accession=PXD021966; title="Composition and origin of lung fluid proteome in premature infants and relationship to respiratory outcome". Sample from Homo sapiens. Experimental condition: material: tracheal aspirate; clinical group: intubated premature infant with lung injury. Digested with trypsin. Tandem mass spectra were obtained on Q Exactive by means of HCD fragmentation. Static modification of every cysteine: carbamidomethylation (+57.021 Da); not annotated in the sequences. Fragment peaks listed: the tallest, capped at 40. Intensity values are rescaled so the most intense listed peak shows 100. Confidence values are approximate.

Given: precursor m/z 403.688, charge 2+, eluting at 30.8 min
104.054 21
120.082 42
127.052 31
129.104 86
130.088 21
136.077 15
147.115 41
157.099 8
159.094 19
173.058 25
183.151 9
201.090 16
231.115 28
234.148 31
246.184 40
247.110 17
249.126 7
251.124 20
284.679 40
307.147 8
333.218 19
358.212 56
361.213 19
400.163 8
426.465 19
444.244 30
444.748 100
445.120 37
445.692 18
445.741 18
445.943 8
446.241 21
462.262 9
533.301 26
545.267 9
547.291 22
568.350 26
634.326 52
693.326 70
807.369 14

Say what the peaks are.
147.115 -> y1, 246.184 -> y2, 361.213 -> y3, 547.291 -> y4, 634.326 -> y5, 173.058 -> b2, 129.104 -> y1-H2O, 130.088 -> y1-NH3, 159.094 -> imm. W

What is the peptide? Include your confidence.
GDSWDVK, probability 0.99

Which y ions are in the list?
y1, y2, y3, y4 and y5.